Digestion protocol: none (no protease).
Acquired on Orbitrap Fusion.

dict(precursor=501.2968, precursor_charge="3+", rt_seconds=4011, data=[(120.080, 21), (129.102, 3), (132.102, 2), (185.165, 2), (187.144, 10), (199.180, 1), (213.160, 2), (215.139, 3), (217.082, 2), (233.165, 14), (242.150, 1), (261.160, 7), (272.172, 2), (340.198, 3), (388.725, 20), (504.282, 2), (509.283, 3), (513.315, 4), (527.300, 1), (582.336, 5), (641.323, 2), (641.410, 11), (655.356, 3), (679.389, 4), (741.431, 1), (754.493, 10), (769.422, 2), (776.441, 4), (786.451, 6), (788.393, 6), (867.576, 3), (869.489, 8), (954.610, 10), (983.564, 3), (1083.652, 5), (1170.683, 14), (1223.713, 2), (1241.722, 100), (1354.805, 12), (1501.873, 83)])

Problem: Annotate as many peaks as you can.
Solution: [(272.172, "y2"), (513.315, "y4"), (641.410, "y5"), (754.493, "y6"), (867.576, "y7"), (954.610, "y8"), (1083.652, "y9"), (1170.683, "y10"), (1241.722, "y11"), (1354.805, "y12"), (261.160, "b2"), (1223.713, "y11-H2O"), (233.165, "a2"), (1501.873, "precursor"), (217.082, "internal-SE"), (242.150, "internal-QI"), (120.080, "imm(F)")]

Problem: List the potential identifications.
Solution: FLASESLIKQIPR, firm